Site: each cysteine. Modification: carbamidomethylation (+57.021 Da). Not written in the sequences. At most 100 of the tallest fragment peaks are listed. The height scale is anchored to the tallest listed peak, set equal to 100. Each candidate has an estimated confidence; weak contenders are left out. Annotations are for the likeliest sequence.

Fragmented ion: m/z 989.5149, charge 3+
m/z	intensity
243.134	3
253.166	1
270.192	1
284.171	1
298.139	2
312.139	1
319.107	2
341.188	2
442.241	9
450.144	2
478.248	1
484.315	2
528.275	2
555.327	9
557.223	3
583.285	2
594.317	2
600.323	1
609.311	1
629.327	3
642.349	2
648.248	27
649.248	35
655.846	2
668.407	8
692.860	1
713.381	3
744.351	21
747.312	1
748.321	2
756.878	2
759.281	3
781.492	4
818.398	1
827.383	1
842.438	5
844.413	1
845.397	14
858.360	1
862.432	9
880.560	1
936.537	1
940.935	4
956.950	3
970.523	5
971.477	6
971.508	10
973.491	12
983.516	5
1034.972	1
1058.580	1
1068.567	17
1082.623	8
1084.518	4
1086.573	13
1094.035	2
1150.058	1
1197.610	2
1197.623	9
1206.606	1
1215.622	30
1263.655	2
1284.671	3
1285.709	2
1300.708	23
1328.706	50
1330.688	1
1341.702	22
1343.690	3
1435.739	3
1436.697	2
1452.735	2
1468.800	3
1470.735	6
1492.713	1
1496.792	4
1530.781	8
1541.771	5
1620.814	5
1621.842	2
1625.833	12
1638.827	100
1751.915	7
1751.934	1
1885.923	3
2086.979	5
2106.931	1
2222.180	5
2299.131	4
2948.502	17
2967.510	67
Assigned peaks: 284.17 (y2); 341.19 (y3); 442.24 (y4); 555.33 (y5); 668.41 (y6); 781.49 (y7); 880.56 (y8); 1082.62 (y10); 1284.67 (y12); 1341.70 (y13); 1470.74 (y14); 1541.77 (y15); 1638.83 (y16); 1751.92 (y17); 270.19 (b2); 528.28 (b4); 629.33 (b5); 744.35 (b6); 845.40 (b7); 973.49 (b8); 1086.57 (b9); 1215.62 (b10); 1328.71 (b11); 713.38 (b12^2); 1496.79 (b13); 1625.83 (b14); 2086.98 (b19); 2299.13 (b21); 1150.06 (b21^2); 1206.61 (b22^2); 1452.74 (y14-H2O); 1620.81 (y16-H2O); 253.17 (b2-NH3); 827.38 (b7-H2O); 478.25 (b8-H2O^2); 1068.57 (b9-H2O); 1197.61 (b10-H2O); 655.85 (b11-H2O^2); 1034.97 (b19-H2O^2); 1084.52 (b20-H2O^2); 1058.58 (a9); 1300.71 (a11); 1468.80 (a13); 983.52 (parent-H2O^3); 243.13 (internal-IE); 298.14 (internal-PAE); 484.32 (internal-KIEL); 557.22 (internal-PAEGSD)
Proposed peptide: IREETDTKIELPAEGSDSDVIIITGHK
ID confidence: 99%
Next best: none found
Chemical formula: C127H212N34O47; Monoisotopic mass: 2965.5244 Da; Bond coverage: 21 of 26; Species: Nematostella vectensis; Residues the ladder does not order: I1-R2, S16-D17, S18-D19, H26-K27

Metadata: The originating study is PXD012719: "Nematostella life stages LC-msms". The sample under study is from Nematostella vectensis. Proteins were cut into peptides with trypsin. Spectrometer: Q Exactive. Fragments with a clear isotope pattern were recalculated as singly charged ions.